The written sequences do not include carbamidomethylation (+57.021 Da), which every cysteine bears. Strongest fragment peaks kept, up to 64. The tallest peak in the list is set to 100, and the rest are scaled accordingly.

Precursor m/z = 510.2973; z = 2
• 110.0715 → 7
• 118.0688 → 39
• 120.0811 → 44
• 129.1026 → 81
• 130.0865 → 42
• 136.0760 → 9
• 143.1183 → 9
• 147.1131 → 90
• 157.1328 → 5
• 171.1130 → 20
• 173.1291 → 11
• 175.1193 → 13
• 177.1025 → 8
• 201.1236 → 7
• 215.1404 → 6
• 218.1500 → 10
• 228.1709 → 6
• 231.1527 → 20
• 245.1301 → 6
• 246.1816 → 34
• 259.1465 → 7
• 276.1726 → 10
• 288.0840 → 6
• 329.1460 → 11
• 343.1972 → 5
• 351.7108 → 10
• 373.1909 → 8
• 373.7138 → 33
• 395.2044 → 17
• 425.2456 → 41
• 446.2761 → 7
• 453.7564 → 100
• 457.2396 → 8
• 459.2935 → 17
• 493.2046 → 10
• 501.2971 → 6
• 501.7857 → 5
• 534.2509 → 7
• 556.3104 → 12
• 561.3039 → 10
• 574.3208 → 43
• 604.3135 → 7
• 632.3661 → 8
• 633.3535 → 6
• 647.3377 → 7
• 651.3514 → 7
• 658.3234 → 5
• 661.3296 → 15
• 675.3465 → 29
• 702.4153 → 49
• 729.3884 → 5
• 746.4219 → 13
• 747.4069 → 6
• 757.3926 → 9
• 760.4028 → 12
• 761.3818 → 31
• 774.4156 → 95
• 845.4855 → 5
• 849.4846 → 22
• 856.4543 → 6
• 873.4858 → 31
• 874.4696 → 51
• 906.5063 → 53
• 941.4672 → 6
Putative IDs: {"LGFKDNVVK": 0.99}
Modified residues: none | Chemical formula: C47H78N12O13 | Intensity explained: 70% | Bonds covered: 8 of 8 | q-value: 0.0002
Peak labels:
453.7564	y8++
774.4156	b7
147.1131	y1
129.1026	y1-H2O
906.5063	y8
702.4153	y6
120.0811	F immonium
574.3208	y5
130.0865	y1-NH3
425.2456	y7++
246.1816	y2
873.4858	b8
675.3465	b6
849.4846	y7
171.1130	b2
459.2935	y4
746.4219	a7
556.3104	y5-H2O
329.1460	internal-DNV
276.1726	internal-FK
561.3039	b5
351.7108	y6++
757.3926	b7-NH3
143.1183	a2
457.2396	internal-KDNV
446.2761	b4
228.1709	y2-H2O
501.2971	p-H2O++
856.4543	b8-NH3
658.3234	b6-NH3
845.4855	a8
501.7857	p-NH3++
343.1972	y6-NH3++

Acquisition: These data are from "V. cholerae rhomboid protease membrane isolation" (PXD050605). Sample species: Vibrio cholerae O1 biovar El Tor str. N16961. Sample details: strain: N16961; material: membrane fraction; fraction: gel band 10. Digestion of the proteins employed trypsin. The instrument used was Orbitrap Fusion Lumos.